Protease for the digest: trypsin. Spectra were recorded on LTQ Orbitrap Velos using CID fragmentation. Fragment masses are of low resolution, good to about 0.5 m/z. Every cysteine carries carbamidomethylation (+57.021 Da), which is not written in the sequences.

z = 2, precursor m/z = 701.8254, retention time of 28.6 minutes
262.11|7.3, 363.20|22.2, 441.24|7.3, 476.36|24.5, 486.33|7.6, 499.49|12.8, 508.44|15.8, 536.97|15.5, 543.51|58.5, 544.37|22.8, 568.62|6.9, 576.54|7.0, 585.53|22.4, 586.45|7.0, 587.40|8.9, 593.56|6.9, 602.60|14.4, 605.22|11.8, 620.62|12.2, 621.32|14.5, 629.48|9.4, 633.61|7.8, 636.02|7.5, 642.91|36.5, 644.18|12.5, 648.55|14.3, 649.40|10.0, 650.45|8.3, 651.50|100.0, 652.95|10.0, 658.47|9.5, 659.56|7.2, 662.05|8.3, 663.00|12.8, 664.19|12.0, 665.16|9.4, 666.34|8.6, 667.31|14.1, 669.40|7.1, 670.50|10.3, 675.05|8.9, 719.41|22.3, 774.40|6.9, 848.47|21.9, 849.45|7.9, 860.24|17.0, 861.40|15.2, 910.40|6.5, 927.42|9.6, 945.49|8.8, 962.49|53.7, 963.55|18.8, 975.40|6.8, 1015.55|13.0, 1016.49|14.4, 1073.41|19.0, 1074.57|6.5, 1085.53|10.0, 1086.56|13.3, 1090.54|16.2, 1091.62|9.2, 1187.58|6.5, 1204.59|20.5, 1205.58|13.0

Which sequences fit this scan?
TPNQNENELTDK (confidence 0.99)

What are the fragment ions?
mz,ion
262.11,y2
363.20,y3
441.24,b4
476.36,y4
605.22,y5
651.50,y11^2
667.31,b6-NH3
719.41,y6
848.47,y7
849.45,y7 isotope
910.40,b8-NH3
927.42,b8
945.49,y8-NH3
962.49,y8
963.55,y8 isotope
1090.54,y9
1091.62,y9 isotope
1187.58,y10-NH3
1204.59,y10
1205.58,y10 isotope

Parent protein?
Uncharacterized protein (mhp539, Q600B7, Mesomycoplasma hyopneumoniae), residues 41 to 52.

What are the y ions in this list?
y2, y3, y4, y5, y6, y7, y8, y9, y10 and y11.